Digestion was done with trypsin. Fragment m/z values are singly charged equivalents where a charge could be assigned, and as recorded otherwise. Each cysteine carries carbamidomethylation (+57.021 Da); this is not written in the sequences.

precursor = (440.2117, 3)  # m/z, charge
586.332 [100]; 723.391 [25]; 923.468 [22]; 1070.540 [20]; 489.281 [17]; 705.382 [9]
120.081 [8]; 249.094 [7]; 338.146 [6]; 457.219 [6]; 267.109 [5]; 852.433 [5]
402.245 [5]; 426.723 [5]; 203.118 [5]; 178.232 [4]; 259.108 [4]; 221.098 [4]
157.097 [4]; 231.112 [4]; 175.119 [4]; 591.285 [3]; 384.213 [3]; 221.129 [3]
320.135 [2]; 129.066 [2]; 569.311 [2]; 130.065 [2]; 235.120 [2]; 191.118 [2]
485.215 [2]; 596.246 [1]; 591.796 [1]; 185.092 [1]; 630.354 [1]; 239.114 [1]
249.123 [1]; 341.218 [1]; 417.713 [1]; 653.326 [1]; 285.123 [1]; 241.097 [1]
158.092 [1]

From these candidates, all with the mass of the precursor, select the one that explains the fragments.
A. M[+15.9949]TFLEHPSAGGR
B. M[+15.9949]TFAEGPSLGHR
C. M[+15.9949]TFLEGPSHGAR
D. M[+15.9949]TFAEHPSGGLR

Option D.

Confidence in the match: 0.99
Fragment matches: 120.081: immonium F; 158.092: y1-NH3; 175.119: y1; 185.092: b2-CH4SO; 221.098: a2; 221.129: int. TF-CO; 231.112: int. TF-H2O; 235.120: int. HP; 239.114: int. EH-CO; 249.094: b2; 249.123: int. TF; 267.109: int. EH; 320.135: int. AEH-H2O; 338.146: int. AEH; 402.245: y4; 417.713: y8-H2O²⁺; 426.723: y8²⁺; 485.215: int. FAEH; 489.281: y5; 569.311: y6-NH3; 586.332: y6; 596.246: b5; 705.382: y7-H2O; 723.391: y7; 852.433: y8; 923.468: y9; 1070.540: y10